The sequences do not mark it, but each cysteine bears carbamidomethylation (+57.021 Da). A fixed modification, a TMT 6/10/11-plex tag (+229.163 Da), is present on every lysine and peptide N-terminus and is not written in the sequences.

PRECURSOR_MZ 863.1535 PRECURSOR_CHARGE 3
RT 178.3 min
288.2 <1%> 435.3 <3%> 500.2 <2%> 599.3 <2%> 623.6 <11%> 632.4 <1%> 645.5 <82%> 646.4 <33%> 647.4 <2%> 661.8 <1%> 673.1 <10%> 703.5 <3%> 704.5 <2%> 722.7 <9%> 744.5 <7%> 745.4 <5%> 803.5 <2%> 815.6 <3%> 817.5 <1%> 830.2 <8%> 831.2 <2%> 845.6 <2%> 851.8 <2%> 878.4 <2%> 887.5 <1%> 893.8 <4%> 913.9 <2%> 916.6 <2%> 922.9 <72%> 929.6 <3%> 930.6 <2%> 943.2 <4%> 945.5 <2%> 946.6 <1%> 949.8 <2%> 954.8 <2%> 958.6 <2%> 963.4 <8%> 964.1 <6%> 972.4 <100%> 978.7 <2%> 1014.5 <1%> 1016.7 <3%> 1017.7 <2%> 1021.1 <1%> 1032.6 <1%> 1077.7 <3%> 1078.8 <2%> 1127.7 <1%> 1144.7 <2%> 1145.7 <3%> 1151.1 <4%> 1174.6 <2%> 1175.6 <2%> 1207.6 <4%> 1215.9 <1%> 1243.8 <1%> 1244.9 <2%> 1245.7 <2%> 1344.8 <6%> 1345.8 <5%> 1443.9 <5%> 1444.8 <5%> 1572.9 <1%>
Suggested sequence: IASGTSAQTQAVVQSNAVPLFLR
Match confidence: high
Calculated monoisotopic mass: 2586.4332 Da
Precursor mass error: +2.1 ppm
Explained intensity: 80%
Backbone bonds with an ion: 11 of 22
Protein match: Importin subunit alpha-4 (KPNA3, O00505)
Organism: Homo sapiens
Observed mass: 2586.439 Da
Ion assignments: b18++ at 972.4, y5 at 645.5, b17++ at 922.9, y5 isotope at 646.4, b11++ at 623.6, b12++ at 673.1, b13++ at 722.7, b15++ at 830.2, y6 at 744.5, b12 at 1344.8, b13 at 1443.9, b13 isotope at 1444.8, b12 isotope at 1345.8, y9 at 1016.7, y3 at 435.3, y8 at 929.6, y7 at 815.6, b8 at 945.5, y10 at 1144.7, b11 at 1245.7, y9 isotope at 1017.7, y11 at 1243.8, b8 isotope at 946.6, b7 at 817.5

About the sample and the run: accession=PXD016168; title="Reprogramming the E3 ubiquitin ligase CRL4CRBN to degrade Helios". The sample comes from Homo sapiens. Experimental condition: run type: fraction series; strain: Jurkat; material: cells; health: T-cell acute lymphoblastic leukemia cell line; time: 4 hours; tmt channels: vehicle (DMSO) x3, ALV1 1 µM, ALV2 1 µM; fraction: 7. Protease for the digest: trypsin. Instrument used: Orbitrap Fusion Lumos. Fragmentation used: CID. Fragment m/z values are accurate only to about 0.5.